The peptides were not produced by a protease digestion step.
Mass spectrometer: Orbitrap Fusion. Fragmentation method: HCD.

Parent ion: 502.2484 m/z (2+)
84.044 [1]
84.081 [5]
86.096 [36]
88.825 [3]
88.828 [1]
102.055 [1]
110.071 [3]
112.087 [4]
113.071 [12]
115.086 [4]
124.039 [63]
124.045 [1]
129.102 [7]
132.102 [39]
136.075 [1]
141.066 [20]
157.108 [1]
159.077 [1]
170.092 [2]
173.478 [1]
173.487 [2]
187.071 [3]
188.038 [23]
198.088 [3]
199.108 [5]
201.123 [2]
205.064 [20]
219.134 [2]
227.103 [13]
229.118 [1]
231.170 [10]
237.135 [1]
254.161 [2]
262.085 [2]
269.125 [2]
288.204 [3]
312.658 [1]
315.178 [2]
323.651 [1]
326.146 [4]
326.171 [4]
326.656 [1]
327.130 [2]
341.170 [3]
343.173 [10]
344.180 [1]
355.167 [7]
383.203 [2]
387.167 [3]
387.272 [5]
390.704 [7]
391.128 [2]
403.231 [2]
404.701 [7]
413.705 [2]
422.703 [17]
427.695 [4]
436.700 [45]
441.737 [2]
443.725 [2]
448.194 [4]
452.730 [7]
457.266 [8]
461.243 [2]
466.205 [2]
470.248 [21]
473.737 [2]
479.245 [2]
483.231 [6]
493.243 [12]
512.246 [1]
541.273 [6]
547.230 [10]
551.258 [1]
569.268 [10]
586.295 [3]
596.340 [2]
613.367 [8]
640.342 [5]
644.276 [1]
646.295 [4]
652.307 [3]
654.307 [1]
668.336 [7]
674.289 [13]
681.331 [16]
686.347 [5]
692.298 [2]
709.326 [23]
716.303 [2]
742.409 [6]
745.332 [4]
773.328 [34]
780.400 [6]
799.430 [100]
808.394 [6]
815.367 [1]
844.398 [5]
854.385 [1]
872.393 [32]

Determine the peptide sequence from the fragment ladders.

The uncharged mass of the precursor at m/z 502.2484 (2+) is 1002.482 Da.

Here is the y series, read from the C-terminus and starting from water plus a proton (19.018):
y1 132.102: +113.084 = L/I
y2 231.170: +99.068 = V
y4 457.266: +226.096 = possibly E + P (order not shown)
y5 613.367: +156.101 = R
y6 742.409: +129.042 = E
y7 799.430: +57.021 = G
MH+ - last y ion: 204.06 = possibly C + T, or G + M(+15.99) (order not shown)

Here is the b series, read from the N-terminus and starting from a proton (1.007):
b2 205.064: +204.057 = possibly C + T, or G + M(+15.99) (order not shown)
b3 262.085: +57.021 = G
b4 391.128: +129.043 = E
b5 547.230: +156.102 = R
b6 644.276: +97.046 = P
b7 773.328: +129.052 = E
b8 872.393: +99.065 = V
Beyond the last b ion, up to the whole peptide (MH+, less water): 113.09 = L/I

Together the steps give {204.057}GERPEVL, with each open stretch written as its mass. L = Leu or Ile.

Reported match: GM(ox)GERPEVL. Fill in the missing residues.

204.057: GM(ox), 204.057 by calculation
Its calculated mass is 1002.480 Da, and the precursor gives 1002.482.

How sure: confident, 99%
Matched peaks: 799.43: y(7); 436.70: b(8)^2+; 132.10: y(1); 86.10: imm(L/I); 773.33: b(7); 872.39: b(8); 709.33: b(7)-CH4SO; 470.25: parent-CH4SO^2+; 141.07: b(2)-CH4SO; 205.06: b(2); 227.10: PE internal; 493.24: parent-H2O^2+; 343.17: GER internal; 231.17: y(2); 547.23: b(5); 613.37: y(5); 457.27: y(4); 808.39: b(8)-CH4SO; 742.41: y(6); 483.23: b(5)-CH4SO; 844.40: a(8); 199.11: PE-CO internal; 112.09: imm(R-NH3); 427.70: b(8)-H2O^2+; 745.33: a(7); 326.17: PEV internal; 187.07: GE internal; 387.17: b(7)^2+; 198.09: b(3)-CH4SO; 262.09: b(3); 383.20: ERP internal; 596.34: y(5)-NH3; 473.74: y(8)^2+; 441.74: y(8)-CH4SO^2+; 254.16: RP internal; 391.13: b(4); 201.12: EV-CO internal; 327.13: b(4)-CH4SO; 102.06: imm(E); 159.08: GE-CO internal; 84.04: imm(E-H2O); 644.28: b(6); 229.12: EV internal; 512.25: ERPE internal; 854.39: b(8)-H2O